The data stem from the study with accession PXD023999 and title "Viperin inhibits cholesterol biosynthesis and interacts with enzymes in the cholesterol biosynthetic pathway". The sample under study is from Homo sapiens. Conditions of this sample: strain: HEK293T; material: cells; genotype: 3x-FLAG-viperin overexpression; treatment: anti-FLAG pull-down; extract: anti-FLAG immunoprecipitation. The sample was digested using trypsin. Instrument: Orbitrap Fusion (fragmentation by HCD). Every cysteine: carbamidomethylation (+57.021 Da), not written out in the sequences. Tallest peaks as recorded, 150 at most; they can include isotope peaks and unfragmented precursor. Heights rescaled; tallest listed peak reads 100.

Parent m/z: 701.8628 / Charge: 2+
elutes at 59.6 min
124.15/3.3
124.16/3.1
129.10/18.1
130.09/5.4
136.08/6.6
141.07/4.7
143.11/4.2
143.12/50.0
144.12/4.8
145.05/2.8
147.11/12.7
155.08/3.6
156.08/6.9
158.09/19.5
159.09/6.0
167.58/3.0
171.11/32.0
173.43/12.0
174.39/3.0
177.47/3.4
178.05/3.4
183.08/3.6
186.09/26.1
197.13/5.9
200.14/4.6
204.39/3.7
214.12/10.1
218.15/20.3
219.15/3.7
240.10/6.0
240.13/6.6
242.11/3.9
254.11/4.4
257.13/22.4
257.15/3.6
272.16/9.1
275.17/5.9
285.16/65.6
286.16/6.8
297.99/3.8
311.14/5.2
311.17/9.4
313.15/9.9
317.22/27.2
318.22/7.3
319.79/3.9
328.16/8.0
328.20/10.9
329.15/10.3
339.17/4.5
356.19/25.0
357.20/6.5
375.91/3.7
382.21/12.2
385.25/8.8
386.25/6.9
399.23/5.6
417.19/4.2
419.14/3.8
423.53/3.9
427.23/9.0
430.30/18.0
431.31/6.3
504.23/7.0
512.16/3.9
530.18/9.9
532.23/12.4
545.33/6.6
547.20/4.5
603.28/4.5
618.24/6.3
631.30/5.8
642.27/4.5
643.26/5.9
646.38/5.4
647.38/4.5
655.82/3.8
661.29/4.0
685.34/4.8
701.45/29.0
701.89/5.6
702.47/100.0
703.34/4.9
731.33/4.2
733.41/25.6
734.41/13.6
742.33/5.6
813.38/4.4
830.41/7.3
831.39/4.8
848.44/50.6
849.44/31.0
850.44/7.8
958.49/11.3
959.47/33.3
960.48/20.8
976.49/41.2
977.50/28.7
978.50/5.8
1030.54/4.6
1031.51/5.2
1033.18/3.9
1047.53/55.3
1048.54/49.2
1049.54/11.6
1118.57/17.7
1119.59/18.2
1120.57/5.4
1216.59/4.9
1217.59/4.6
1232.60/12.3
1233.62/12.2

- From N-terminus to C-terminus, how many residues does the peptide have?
  Length: 14 residues.

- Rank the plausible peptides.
  AVNAAQDSTDLVAK, probability 0.99

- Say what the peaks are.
  y1 147.11, y2 218.15, y3 317.22, y4 430.30, y5 545.33, y6 646.38, y7 733.41, y8 848.44, y9 976.49, y10 1047.53, y11 1118.57, y12 1232.60, b2 171.11, b3 285.16, b4 356.19, b5 427.23, y1-18 129.10, y1-17 130.09, y2-18 200.14, y9-18 958.49, y9-17 959.47, b4-17 339.17, a2 143.12, a4 328.20, a5 399.23, int(NA-28) 158.09, int(NA) 186.09, int(VN) 214.12, int(NAA) 257.13, int(DSTD) 419.14, a2+i 144.12, y2+i 219.15, y3+i 318.22, b4+i 357.20, y4+i 431.31, y6+i 647.38, y7+i 734.41, y8+i 849.44, y8+2i 850.44, y9-17+i 960.48, y9+i 977.50, y9+2i 978.50, y10+i 1048.54, y10+2i 1049.54, y12+i 1233.62

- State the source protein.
  T-complex protein 1 subunit alpha (TCP1, P17987), residues 453 to 466.

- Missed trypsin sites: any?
  Zero missed sites.